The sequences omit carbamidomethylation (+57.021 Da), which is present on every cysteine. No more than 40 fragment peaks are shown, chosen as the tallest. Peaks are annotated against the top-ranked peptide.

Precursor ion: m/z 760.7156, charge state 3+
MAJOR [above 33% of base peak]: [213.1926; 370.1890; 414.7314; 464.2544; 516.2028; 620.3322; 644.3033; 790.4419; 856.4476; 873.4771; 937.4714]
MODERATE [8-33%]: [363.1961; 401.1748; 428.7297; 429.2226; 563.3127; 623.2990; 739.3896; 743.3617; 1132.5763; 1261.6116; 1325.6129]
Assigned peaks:
  363.1961 y3 +STR
  563.3127 y5 +VT
  620.3322 y6 +G
  790.4419 y7 +K(+42.01)
  937.4714 y8 +M(+15.99)
  1325.6129 y11 +ECV
  401.1748 b3 +RED
  516.2028 b4 +D
  644.3033 b5 +K
  856.4476 b7 +LV
  428.7297 b7 2+
  873.4771 y8-CH4SO
  1132.5763 y10-CH4SO
  1261.6116 y11-CH4SO
  370.1890 b6-H2O 2+
Ranked matches:
#1 REDDKLVVECVM(+15.99)K(+42.01)GVTSTR, confident, 99%
Mods: oxidation on M12 and acetylation on K13; Calculated mass: 2279.1250 Da; Error: +0.0 ppm; Cleavages seen: 10 of 18; Protein's organism: Homo sapiens; Observed mass: 2279.125 Da; Residues the ladder does not order: R1-D3, L6-V7, E9-V11, V15-T16, S17-R19

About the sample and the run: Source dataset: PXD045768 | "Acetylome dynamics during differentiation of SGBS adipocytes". The sample was prepared from Homo sapiens. Enzyme: trypsin. MS used: Q Exactive HF.